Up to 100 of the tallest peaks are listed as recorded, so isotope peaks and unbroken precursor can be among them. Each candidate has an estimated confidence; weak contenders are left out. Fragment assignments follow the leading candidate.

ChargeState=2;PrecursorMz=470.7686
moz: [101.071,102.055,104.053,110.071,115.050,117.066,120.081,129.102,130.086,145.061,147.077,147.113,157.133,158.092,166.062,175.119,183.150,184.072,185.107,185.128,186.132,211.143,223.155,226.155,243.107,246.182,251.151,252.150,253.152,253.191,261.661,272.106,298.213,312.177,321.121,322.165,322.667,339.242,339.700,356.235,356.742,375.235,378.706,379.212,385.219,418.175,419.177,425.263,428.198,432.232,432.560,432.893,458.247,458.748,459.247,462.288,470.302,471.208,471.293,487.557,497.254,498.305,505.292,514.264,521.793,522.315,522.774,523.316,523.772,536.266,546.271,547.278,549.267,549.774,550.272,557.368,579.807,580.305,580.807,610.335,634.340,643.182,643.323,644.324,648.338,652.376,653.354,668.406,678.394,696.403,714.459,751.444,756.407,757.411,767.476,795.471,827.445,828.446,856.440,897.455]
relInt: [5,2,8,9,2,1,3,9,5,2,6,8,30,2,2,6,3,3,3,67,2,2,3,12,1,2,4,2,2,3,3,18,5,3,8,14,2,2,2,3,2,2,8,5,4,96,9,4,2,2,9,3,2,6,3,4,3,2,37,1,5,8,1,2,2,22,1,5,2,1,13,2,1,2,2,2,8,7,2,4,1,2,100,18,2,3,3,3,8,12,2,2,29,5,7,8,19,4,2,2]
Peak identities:
  101.071 Imm-Q
  147.077 y1
  157.133 a2
  183.150 internal LP-CO
  185.128 b2
  186.132 b2 iso1
  211.143 internal LP
  226.155 internal PK
  272.106 internal PC[+71.0371]
  298.213 b3
  321.121 y2
  322.165 y5²⁺
  322.667 y5²⁺ iso1
  378.706 y6²⁺
  418.175 y3
  419.177 y3 iso1
  497.254 internal PKPC[+71.0371]
  546.271 y4
  547.278 y4 iso1
  643.323 y5
  644.324 y5 iso1
  756.407 y6
  757.411 y6 iso1
  827.445 y7
  828.446 y7 iso1
Peptide: IALPKPC[+71.0371]Q, probable
Molecular formula: C42H73N11O11S
Precursor mass error: +1.6 ppm
Backbone bonds with an ion: 7 of 7
Measured neutral mass: 939.523 Da
Order taken from the database: none

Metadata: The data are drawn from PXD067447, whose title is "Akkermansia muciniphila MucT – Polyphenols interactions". The sample derives from Akkermansia muciniphila ATCC BAA-835. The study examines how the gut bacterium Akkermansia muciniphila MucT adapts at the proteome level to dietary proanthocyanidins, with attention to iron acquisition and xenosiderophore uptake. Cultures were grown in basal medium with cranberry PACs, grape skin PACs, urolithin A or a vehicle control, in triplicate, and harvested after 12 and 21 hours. Conditions of this sample: strain: MucT (ATCC BAA-835); material: cells; medium: basal medium; treatment: vehicle control; time: 21 h. Peptides were generated by digestion with trypsin. Spectra from Orbitrap Exploris 480, fragmentation method HCD.